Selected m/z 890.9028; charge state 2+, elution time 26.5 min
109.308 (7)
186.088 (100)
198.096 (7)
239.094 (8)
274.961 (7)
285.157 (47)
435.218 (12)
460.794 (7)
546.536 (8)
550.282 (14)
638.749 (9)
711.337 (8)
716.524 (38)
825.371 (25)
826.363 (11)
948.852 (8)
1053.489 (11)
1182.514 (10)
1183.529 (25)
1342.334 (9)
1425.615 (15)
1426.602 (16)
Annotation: 435.218 [y4+], 711.337 [y6+], 825.371 [y7+], 1053.489 [y9+], 1182.514 [y10+], 1425.615 [y12+], 186.088 [b2+], 285.157 [b3+]
Best match: ANVANEEDINFESSNK [very high, 99%]
Modifications: none | Formula: C73H113N21O31 | Calculated mass: 1779.7911 Da | Mass error: -0.0 ppm | Share of listed intensity explained: 57% | From protein: Membrane protein (CD630_00300, Q18CB5) | Position in protein: 89-104 | Protein's organism: Clostridioides difficile | Observed mass: 1779.791 Da

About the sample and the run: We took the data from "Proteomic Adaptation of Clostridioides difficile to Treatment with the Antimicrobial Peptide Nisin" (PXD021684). Sample origin: Clostridioides difficile 630. Conditions of this sample: strain: 630Δerm; genotype: wild type; material: cells; medium: brain heart infusion; treatment: none (control, before nisin); time: 0 min; extract: membrane fraction; method: Q Exactive, top10 DDA. Cleaved with trypsin. Precursor fragmentation: HCD.